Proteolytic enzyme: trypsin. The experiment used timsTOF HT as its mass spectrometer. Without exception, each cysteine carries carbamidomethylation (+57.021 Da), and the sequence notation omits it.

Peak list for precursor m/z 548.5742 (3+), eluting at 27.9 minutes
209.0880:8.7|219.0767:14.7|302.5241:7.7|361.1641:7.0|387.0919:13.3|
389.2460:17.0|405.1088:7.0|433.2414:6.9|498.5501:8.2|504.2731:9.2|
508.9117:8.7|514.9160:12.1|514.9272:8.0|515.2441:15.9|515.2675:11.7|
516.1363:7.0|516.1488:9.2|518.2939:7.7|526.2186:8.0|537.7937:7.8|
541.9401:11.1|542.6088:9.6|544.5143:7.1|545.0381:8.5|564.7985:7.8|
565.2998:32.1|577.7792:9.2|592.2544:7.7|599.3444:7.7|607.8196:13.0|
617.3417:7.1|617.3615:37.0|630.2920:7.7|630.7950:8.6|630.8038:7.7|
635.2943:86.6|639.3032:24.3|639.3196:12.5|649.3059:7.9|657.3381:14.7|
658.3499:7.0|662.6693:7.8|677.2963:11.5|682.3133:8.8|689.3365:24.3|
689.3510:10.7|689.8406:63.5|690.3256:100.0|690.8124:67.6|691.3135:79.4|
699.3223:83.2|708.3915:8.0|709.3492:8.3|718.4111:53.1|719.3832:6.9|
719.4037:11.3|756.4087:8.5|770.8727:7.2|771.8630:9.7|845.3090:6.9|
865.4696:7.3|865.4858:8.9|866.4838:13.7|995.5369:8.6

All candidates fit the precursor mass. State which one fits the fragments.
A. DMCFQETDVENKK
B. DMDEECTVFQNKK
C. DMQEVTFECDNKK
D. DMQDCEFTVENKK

DMQDCEFTVENKK, labeled D. b and y ions matched in the spectrum: 4 for A, 2 for B, 4 for C and 9 for D.

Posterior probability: 99%
Labelled peaks: a2 (219.0767); y3 (389.2460); DCE internal (405.1088); y7 2+ (433.2414); y4 (518.2939); y9 2+ (577.7792); y5-H2O (599.3444); y5 (617.3615); y10 2+ (635.2943); y11-H2O 2+ (690.3256); y11-NH3 2+ (690.8124); y11-NH3 2+ 13C (691.3135); y11 2+ (699.3223); y6 (718.4111); y7 (865.4858)